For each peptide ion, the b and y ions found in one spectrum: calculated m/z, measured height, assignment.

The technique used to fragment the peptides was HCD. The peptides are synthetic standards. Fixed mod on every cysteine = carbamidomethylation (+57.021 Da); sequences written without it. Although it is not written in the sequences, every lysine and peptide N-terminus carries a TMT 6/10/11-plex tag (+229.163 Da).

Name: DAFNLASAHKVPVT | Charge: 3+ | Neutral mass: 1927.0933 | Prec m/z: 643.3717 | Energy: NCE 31
# m/z	Relative intensity (%)	assignment
110.07	39	imm. H
120.07	12	y1
219.13	6	y2
316.19	52	y3
345.20	9	b1
415.26	18	y4
416.23	12	b2
455.29	39	y6 2+
490.81	15	y7 2+
534.32	21	y8 2+
563.30	15	b3
569.84	6	y9 2+
578.80	48	b9 2+
677.35	100	b4
757.43	76	b10 2+
772.51	36	y5
790.43	33	b5
806.96	61	b11 2+
861.47	30	b6
909.57	27	y6
948.50	21	b7
1019.54	33	b8
1067.64	15	y8
//

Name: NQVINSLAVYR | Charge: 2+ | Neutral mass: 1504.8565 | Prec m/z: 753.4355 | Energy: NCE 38
# m/z	Relative intensity (%)	assignment
175.12	100	y1
338.18	22	y2
344.21	71	b1
437.25	10	y3
472.27	97	b2
508.29	15	y4
571.34	84	b3
621.37	10	y5
684.42	41	b4
708.40	14	y6
798.47	24	b5
822.45	19	y7
885.50	37	b6
935.53	33	y8
998.58	17	b7
1034.60	21	y9
1069.62	25	b8
1162.66	14	y10
1168.69	6	b9
1331.75	9	b10
//

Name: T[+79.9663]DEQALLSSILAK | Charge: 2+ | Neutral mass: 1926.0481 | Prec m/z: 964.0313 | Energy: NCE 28
# m/z	Relative intensity (%)	assignment
376.28	95	y1
411.18	69	b1
447.31	75	y2
526.21	100	b2
560.40	68	y3
655.25	47	b3
673.48	21	y4
701.43	12	y11 2+
760.51	42	y5
783.31	49	b4
847.55	85	y6
854.35	40	b5
960.63	78	y7
967.43	58	b6
1073.71	38	y8
1080.52	43	b7
1144.75	41	y9
1272.81	33	y10
1401.85	48	y11
1480.75	18	b11
1516.88	40	y12
1551.79	18	b12
//

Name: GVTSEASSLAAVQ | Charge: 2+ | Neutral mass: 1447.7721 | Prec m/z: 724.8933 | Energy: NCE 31
# m/z	Relative intensity (%)	assignment
147.08	100	y1
246.14	60	y2
317.18	4	y3
386.26	5	b2
388.22	16	y4
487.31	7	b3
574.34	5	b4
588.34	4	y6
703.38	68	b5
774.42	26	b6
861.45	21	b7
948.48	56	b8
1061.57	21	b9
1132.60	39	b10
1203.64	40	b11
1302.71	11	b12
//

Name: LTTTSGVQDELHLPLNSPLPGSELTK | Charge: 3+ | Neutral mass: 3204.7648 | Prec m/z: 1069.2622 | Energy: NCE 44
# m/z	Relative intensity (%)	assignment
343.25	34	b1
376.28	35	y1
444.30	29	b2
477.32	33	y2
480.78	2	y7 2+
545.35	29	b3
590.41	20	y3
646.40	32	b4
719.45	8	y4
733.43	33	b5
756.40	2	b12 2+
790.45	100	b6
791.46	24	y13 2+
806.48	10	y5
863.50	11	y6
889.52	71	b7
916.53	2	y15 2+
960.56	66	y7
1017.58	20	b8
1073.64	4	y8
1132.60	69	b9
1170.69	8	y9
1257.73	2	y10
1261.65	69	b10
1374.73	20	b11
1581.90	2	y13
//

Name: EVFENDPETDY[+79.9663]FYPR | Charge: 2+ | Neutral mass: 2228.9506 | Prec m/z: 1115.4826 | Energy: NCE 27
# m/z	Relative intensity (%)	assignment
175.12	3	y1
272.17	11	y2
359.21	11	b1
435.24	4	y3
458.28	14	b2
582.30	3	y4
605.35	6	b3
734.39	10	b4
825.33	17	y5
848.44	5	b5
963.46	100	b6
1041.41	7	y7
1189.56	5	b8
1267.50	77	y9
1382.53	3	y10
1405.63	10	b10
1496.57	5	y11
1772.68	4	y13
1871.75	3	y14
//

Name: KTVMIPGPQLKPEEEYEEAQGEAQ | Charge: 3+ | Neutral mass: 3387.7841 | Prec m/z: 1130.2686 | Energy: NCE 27
# m/z	Relative intensity (%)	assignment
147.08	20	y1
218.11	29	y2
347.16	3	y3
394.28	3	b3 2+
404.18	13	y4
459.80	8	b4 2+
516.34	38	b5 2+
532.24	16	y5
564.86	2	b6 2+
587.43	2	b1
593.38	5	b7 2+
603.27	10	y6
641.90	1	b8 2+
705.93	7	b9 2+
732.32	5	y7
762.47	10	b10 2+
787.54	3	b3
861.36	2	y8
918.58	7	b4
941.10	100	b11 2+
1024.42	2	y9
1031.67	40	b5
1054.15	5	b13 2+
1102.53	2	y17 2+
1118.67	9	b14 2+
1179.57	14	y19 2+
1183.19	10	b15 2+
1185.74	3	b7
1236.11	2	y20 2+
1264.72	8	b16 2+
1329.24	9	b17 2+
1393.77	11	b18 2+
1429.28	14	b19 2+
1493.31	9	b20 2+
1508.60	4	y13
1521.82	2	b21 2+
1586.35	3	b22 2+
1621.86	1	b23 2+
//

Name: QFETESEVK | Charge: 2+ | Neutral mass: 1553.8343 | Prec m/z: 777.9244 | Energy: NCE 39
# m/z	Relative intensity (%)	assignment
358.23	100	b1
376.28	78	y1
475.34	36	y2
505.30	23	b2
604.39	10	y3
634.34	29	b3
691.42	24	y4
735.39	12	b4
820.46	9	y5
864.43	17	b5
921.51	15	y6
951.46	8	b6
1050.55	8	y7
1080.50	18	b7
1179.57	8	b8
1197.62	13	y8
//

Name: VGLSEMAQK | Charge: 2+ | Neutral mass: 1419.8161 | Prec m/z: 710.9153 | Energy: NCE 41
# m/z	Relative intensity (%)	assignment
329.24	72	b1
376.28	86	y1
386.26	95	b2
499.34	53	b3
504.33	56	y2
575.37	52	y3
586.38	45	b4
706.41	33	y4
715.42	100	b5
835.45	15	y5
846.46	58	b6
917.50	26	b7
922.49	27	y6
1035.57	9	y7
1045.55	20	b8
1092.59	37	y8
//

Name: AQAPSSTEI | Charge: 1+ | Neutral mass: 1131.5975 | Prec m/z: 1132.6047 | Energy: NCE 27
# m/z	Relative intensity (%)	assignment
301.21	10	b1
429.27	40	b2
500.30	100	b3
597.36	5	b4
633.31	25	y6
684.39	10	b5
704.35	11	y7
771.42	19	b6
832.40	5	y8
872.47	19	b7
1001.51	34	b8
//

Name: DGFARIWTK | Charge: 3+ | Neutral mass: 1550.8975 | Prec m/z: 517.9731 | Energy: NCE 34
# m/z	Relative intensity (%)	assignment
345.20	25	b1
376.28	50	y1
388.72	75	b5 2+
477.32	75	y2
549.29	25	b3
604.36	100	y8 2+
663.40	50	y3
776.49	25	y4
//